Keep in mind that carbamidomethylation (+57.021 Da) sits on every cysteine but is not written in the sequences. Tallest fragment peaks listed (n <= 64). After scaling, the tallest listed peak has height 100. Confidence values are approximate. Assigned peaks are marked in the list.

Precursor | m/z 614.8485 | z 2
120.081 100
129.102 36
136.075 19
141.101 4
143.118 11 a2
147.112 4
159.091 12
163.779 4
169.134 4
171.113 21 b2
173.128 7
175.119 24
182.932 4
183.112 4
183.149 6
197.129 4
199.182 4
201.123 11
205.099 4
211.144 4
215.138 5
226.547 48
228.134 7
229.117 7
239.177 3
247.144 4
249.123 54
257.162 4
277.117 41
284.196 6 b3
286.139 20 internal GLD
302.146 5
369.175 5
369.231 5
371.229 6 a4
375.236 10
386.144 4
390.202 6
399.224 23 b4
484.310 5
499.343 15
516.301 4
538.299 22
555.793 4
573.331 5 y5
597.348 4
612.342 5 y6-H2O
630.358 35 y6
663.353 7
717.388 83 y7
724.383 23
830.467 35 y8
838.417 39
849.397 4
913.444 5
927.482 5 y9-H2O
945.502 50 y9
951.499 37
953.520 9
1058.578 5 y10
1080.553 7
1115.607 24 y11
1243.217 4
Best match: LGLDLSGGVRLE [near certain]
Modifications: none
Chemical formula: C53H93N15O18
Mass error: +0.1 ppm
Matched intensity: 34%
Bond coverage: 7 of 11
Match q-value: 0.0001
Source protein: Protein translocase subunit SecD (secD, H9UE72)
Protein positions: 42-53
Species: Fervidobacterium pennivorans
Precursor neutral mass: 1227.682 Da
Order not shown by the fragments: G8-E12

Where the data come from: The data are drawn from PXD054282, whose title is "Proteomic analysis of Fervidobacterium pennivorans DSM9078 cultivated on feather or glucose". The sample is from Fervidobacterium pennivorans DSM 9078. Sample details: strain: DSM 9078; genome: CP003260. Digestion of the proteins employed trypsin. The mass spectrometer used for acquisition was Orbitrap Exploris 480.